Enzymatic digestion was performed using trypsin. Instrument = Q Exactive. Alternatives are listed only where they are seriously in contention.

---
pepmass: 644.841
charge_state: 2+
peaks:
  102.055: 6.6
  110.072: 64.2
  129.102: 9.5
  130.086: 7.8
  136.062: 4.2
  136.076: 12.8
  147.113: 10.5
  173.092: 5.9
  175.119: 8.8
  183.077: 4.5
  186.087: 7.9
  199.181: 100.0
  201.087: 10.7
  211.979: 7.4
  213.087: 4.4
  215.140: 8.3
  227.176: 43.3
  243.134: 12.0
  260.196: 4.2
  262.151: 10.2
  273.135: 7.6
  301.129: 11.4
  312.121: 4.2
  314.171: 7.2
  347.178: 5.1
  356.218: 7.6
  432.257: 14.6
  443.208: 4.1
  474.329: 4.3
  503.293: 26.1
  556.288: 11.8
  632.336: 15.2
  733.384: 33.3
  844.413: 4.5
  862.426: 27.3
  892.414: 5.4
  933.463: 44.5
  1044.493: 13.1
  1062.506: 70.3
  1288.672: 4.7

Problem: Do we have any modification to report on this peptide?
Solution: Modifications to report: none.

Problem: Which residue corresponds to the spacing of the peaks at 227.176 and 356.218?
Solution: Gap 129.042: glutamate (E), residue mass 129.043.

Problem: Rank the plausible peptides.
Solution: LLEAETEAGISR (prob. 0.99)

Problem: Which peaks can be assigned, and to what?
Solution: y(1) = 175.119, y(2) = 262.151, y(4) = 432.257, y(5) = 503.293, y(6) = 632.336, y(7) = 733.384, y(8) = 862.426, y(9) = 933.463, y(10) = 1062.506, b(2) = 227.176, b(3) = 356.218, y(8)-H2O = 844.413, y(10)-H2O = 1044.493, a(2) = 199.181, precursor = 1288.672, EA-CO internal = 173.092, EA-H2O internal = 183.077, EA internal = 201.087, LE-CO internal = 215.140, LE internal = 243.134, LEA internal = 314.171, immonium E = 102.055

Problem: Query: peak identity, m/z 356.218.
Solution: m/z 356.218 represents b(3), namely the first 3 residues (LLE), charge 1+.

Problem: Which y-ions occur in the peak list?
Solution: y1, y2, y4, y5, y6, y7, y8, y9 and y10.

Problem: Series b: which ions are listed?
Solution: b2 and b3.